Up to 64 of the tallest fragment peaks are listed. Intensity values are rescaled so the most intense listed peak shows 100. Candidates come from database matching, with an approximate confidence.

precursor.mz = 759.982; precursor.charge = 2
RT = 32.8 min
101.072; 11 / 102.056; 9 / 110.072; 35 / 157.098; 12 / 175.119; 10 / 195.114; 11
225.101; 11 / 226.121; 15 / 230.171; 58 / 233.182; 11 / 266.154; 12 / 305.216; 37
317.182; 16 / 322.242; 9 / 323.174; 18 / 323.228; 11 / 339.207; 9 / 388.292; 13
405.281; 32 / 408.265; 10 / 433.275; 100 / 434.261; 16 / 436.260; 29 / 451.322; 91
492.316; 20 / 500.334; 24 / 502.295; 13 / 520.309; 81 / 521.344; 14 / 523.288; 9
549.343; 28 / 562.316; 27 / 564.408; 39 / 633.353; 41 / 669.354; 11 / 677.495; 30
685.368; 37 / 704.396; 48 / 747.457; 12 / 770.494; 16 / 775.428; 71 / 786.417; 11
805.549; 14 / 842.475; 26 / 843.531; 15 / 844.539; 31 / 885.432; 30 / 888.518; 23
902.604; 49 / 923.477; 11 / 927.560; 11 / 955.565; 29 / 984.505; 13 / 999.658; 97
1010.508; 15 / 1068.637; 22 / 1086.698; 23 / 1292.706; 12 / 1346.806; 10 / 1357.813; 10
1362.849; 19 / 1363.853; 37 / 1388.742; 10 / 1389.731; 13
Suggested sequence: [TMTpro]-QSPPQLIK[TMTpro] - 99%
Mods: a TMTpro tag on the N-terminus and a TMTpro tag on K8 | Theoretical neutral mass: 1517.9427 Da | Cleavages seen: 7 of 7 | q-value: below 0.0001 | Taxon: Mus musculus | Neutral mass: 1517.949 Da
Assigned peaks: 451.322 y(1) +K[TMTpro] | 564.408 y(2) +I | 677.495 y(3) +L | 805.549 y(4) +Q | 902.604 y(5) +P | 999.658 y(6) +P | 500.334 y(6)++ | 1086.698 y(7) +S | 433.275 b(1) +[TMTpro]-Q | 520.309 b(2) +S | 842.475 b(5) +PPQ | 955.565 b(6) +L | 1068.637 b(7) +I | 502.295 b(2)-H2O | 405.281 a(1) | 492.316 a(2) | 927.560 a(6) | 195.114 internal-PP | 226.121 internal-PQ | 323.174 internal-PPQ | 339.207 internal-PQL | 436.260 internal-PPQL | 549.343 internal-PPQLI | 101.072 Imm-Q | 305.216 whole tag
Probable second peptide in the scan: [TMTpro]-EQAAALPPALSHTPEVQGR [z=3] - 175.119 y(1) | 562.316 b(2) | 633.353 b(3) | 685.368 y(6) | 704.396 b(4) | 775.428 b(5) | 786.417 y(7) | 888.518 b(6) | 923.477 y(8) | 1010.508 y(9) | 1388.742 y(13)

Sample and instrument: Sampled organism(s): Mus musculus. Experimental condition: material: medial prefrontal cortex. Digestion was done with trypsin. Data were collected on Orbitrap Fusion Lumos.